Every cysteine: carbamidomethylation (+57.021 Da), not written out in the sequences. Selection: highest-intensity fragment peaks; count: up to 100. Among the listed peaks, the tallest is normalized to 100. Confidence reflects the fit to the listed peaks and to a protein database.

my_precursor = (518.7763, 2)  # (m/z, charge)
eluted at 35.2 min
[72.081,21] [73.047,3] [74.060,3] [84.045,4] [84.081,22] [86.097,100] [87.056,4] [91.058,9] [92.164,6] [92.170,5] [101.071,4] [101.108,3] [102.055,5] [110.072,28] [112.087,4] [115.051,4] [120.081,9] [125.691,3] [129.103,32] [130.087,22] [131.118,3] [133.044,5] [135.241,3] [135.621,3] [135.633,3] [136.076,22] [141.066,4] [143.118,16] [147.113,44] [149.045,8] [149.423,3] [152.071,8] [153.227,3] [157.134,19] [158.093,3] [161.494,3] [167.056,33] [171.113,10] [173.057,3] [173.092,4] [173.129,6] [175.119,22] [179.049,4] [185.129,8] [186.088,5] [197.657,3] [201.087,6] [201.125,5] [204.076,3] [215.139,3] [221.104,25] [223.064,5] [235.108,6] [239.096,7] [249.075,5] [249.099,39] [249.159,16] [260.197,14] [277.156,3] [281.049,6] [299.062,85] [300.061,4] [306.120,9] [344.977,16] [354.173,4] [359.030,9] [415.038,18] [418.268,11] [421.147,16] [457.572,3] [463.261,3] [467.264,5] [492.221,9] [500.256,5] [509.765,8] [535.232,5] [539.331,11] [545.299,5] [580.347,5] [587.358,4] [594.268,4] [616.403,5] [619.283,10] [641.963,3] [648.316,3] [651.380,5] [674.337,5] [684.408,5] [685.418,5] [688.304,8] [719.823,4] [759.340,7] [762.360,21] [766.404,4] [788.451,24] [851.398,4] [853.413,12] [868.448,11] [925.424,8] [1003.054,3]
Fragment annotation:
ion	m/z
y1 +K	147.113
y2 +I	260.197
y4 +SA	418.268
y6 +VV	616.403
y8 +GD	788.451
y9²⁺ +H	463.261
b2 +(pyro)-QH	249.099
b3 +G	306.120
b4 +D	421.147
b6 +VV	619.283
y1-H2O	129.103
y1-NH3	130.087
b7-H2O	688.304
b8-H2O	759.340
a1	84.045
a2	221.104
precursor-H2O²⁺	509.765
Imm-V	72.081
Imm-K-NH3	84.081
Imm-L/I	86.097
Imm-Q	101.071
Imm-K	101.108
Imm-H	110.072
ID: (pyro)-QHGDVVSAIK
Confidence in the match: high, 99%
Modifications: cyclisation to pyroglutamate on the N-terminus | Formula: C45H73N13O15 | Monoisotopic mass: 1035.5349 Da | Error: +3.0 ppm | Intensity explained: 43% | Source protein: Na(+)/H(+) exchange regulatory cofactor NHE-RF1 (Nherf1, P70441) | Location: 206-215 | Taxon: Mus musculus | Neutral mass: 1035.538 Da

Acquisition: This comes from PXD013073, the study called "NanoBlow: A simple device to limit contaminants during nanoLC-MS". Organism(s): Mus musculus. Sample conditions: material: brain tryptic digest; dose: 100 ng peptide injected. Proteins were cut into peptides with trypsin. Instrument: Q Exactive; fragmentation: HCD.